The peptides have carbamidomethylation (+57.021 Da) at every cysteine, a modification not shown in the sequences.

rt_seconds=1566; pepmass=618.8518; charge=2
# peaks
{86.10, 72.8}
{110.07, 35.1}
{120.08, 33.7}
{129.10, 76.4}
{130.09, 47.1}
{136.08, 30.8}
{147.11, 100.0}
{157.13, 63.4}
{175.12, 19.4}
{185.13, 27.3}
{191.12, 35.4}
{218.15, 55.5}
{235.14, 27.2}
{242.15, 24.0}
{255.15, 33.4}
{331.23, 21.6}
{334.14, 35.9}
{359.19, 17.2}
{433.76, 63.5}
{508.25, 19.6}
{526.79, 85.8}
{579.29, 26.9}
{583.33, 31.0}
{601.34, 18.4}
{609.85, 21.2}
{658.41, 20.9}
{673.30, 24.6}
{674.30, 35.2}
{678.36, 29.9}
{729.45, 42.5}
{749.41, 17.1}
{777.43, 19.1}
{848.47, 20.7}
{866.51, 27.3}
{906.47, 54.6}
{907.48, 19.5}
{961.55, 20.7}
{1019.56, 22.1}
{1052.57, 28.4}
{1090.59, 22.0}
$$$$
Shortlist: {"ALGEHAVVELAK": "very high"}
Modified residues: none; Formula: C55H93N15O17; Monoisotopic mass: 1235.6874 Da; Explained intensity: 73%; Bond coverage: 11 of 11; Protein: Fatty acyl-CoA reductase (PSYICH_LOCUS14473, A0A9P0D9B8); Stretches of unproven order: none
Labelled peaks: y1 at 147.11 | y2 at 218.15 | y3 at 331.23 | y6 at 658.41 | y7 at 729.45 | y8 at 866.51 | y8^2 at 433.76 | y10 at 1052.57 | y10^2 at 526.79 | y11^2 at 583.33 | b2 at 185.13 | b3 at 242.15 | b5 at 508.25 | b6 at 579.29 | b7 at 678.36 | b8 at 777.43 | b9 at 906.47 | b10 at 1019.56 | b11 at 1090.59 | y1-18 at 129.10 | y1-17 at 130.09 | a2 at 157.13 | precursor-18^2 at 609.85 | immonium L/I at 86.10 | immonium H at 110.07

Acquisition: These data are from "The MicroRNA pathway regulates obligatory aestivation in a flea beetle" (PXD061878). This sample is of Psylliodes chrysocephalus origin. The sample: material: whole body, adult females (pool of 4). Digestion was done with trypsin. Recorded with HCD fragmentation (instrument: Q Exactive).